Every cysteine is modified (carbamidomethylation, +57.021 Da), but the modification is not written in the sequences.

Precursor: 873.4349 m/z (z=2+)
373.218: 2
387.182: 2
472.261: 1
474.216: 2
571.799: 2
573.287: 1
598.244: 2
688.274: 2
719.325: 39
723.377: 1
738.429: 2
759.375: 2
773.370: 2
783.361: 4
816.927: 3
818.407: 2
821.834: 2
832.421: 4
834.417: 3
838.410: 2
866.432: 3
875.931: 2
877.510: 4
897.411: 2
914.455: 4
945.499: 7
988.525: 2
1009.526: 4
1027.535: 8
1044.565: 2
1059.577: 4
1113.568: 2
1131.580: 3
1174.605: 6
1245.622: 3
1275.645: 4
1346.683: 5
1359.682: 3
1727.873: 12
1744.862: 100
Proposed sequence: DTVANGGSVLIPSDSSAR [probable, 90%]
Error: -2.2 ppm; Backbone bonds with an ion: 7 of 17; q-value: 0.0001; Protein match: Cleavage and polyadenylation specificity factor subunit 2 (PDIGIT_LOCUS8262, A0A9W4UEX7); Position in protein: 268-285; Organism: Periconia digitata
Explained peaks: b4 (387.182), b7-NH3 (598.244), y7 (719.325), b9-H2O (783.361), y8 (832.421), b10 (914.455), y9 (945.499), b11-H2O (1009.526), b11 (1027.535), y10 (1044.565), y11-H2O (1113.568), y11 (1131.580), y13 (1245.622), y14 (1359.682)

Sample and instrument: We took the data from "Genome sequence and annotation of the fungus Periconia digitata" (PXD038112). Sampled organism(s): Periconia digitata. The sample: strain: Y3 (CNCM I-4278); material: mycelium. Proteolysis: trypsin. Measurements were performed with timsTOF Pro as the instrument.